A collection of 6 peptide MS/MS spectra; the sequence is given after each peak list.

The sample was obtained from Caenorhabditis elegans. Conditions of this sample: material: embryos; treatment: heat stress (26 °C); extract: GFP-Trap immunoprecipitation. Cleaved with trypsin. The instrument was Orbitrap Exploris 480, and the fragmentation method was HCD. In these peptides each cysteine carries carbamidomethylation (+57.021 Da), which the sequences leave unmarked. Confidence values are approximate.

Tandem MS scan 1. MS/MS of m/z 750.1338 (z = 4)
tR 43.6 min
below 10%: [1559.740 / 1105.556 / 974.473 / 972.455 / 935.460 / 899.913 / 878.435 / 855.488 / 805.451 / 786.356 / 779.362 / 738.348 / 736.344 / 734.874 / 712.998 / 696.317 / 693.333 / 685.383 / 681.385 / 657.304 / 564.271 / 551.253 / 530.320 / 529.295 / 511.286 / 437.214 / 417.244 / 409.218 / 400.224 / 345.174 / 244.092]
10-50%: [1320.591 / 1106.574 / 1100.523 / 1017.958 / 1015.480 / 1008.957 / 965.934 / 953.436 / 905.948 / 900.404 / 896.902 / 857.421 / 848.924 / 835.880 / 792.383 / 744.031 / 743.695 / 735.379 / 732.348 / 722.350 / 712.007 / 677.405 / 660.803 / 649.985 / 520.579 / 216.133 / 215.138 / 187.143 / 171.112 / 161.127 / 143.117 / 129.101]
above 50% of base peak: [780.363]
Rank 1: TLTAAALGVGLVDQQPAAPNHDGSANQPQR (prob. 90%)
Annotated peaks:
y15^2+	780.363
a2	187.143
y12^2+	660.803
y18^2+	965.934
y16-17^2+	835.880
y19^2+	1015.480
b2	215.138
y12	1320.591
y15^3+	520.579
y21^2+	1100.523
y8	857.421
y13^2+	696.317
y3	400.224
y17-17^2+	899.913
b6	529.295
b6-18	511.286
b10	855.488
b8-18	681.385

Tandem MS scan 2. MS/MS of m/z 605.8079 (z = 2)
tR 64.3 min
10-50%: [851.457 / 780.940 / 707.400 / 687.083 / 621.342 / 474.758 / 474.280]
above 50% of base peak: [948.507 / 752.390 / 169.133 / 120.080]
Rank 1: FDPVMFWIR (prob. 99%)
Annotated peaks:
y5	752.390
y7	948.507
immonium F	120.080
y6	851.457
y4	621.342
y7^2+	474.758
y3	474.280

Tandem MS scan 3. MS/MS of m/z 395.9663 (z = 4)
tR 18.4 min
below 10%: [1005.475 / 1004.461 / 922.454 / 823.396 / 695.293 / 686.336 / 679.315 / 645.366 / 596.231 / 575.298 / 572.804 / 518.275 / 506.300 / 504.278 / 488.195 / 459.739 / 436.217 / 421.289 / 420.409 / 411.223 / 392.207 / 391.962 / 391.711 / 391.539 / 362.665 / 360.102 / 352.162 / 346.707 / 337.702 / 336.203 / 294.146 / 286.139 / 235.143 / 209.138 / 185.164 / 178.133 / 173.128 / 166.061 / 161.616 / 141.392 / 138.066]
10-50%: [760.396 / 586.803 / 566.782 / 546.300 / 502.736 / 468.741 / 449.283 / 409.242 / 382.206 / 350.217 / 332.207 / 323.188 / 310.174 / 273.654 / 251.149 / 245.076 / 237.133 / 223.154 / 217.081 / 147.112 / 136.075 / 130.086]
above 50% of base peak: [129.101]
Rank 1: HIVVKDEDVHVYK (prob. 99%)
Annotated peaks:
y1-18	129.101
y5^2+	323.188
b3	350.217
a2	223.154
b2	251.149
b3-18	332.207
y1	147.112
y2	310.174
b8^2+	468.741
y4^2+	273.654
b4	449.283
immonium Y	136.075
b10^2+	586.803
y1-17	130.086
y8^2+	502.736
int VH	237.133
y3	409.242
y4	546.300
int DE-28	217.081
y9^2+	566.782
int DE	245.076
y6	760.396
b9^2+	518.275
b6^2+	346.707
int DED	360.102
y7-18^2+	436.217
b10^3+	391.539
int KDED	488.195
int VHV	336.203
b6-18^2+	337.702
y5	645.366
a4	421.289
int VH-28	209.138
int DVH	352.162
y8	1004.461
parent-17^4+	391.711
b8-18^2+	459.739
b7^2+	411.223

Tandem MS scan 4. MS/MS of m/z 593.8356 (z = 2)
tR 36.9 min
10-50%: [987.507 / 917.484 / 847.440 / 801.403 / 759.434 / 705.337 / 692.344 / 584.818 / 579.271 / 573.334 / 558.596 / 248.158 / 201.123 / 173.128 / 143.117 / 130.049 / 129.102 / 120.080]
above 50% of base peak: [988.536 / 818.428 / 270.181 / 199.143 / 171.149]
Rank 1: VVAVLLENDSK (prob. 90%)
Annotated peaks:
a2	171.149
b2	199.143
y9	988.536
y7	818.428
b3	270.181
y6	705.337
y7-17	801.403
y8	917.484
y1-18	129.102

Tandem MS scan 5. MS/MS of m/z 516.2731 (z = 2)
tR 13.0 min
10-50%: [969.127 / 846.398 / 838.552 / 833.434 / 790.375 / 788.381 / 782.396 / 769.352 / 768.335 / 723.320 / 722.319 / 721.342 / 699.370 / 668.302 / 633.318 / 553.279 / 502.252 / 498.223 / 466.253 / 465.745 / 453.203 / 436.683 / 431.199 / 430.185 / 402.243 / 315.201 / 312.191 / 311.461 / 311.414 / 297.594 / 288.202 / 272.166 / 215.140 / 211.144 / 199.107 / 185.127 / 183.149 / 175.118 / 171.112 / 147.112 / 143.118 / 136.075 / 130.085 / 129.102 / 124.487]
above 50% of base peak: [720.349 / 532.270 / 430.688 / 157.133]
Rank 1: TPISTPSNSK (prob. 99%)
Annotated peaks:
y7	720.349
y5	532.270
y1-18	129.102
a2	171.112
y8	833.434
b2	199.107
y9^2+	465.745
y6	633.318
y1	147.112
b3	312.191
y1-17	130.085

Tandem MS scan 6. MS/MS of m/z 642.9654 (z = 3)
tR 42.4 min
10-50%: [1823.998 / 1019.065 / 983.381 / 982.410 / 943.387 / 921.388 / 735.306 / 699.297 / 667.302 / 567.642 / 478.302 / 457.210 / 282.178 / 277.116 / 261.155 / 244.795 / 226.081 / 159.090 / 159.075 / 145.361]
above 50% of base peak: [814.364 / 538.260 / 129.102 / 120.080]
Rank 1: ENNVQNVDSIFEYNNK (prob. 90%)
Annotated peaks:
y6	814.364
immonium F	120.080
y1-18	129.102
y4	538.260
y5	667.302
int FE	277.116
b6	699.297
b4	457.210
y2	261.155
b2-18	226.081
b9-18	982.410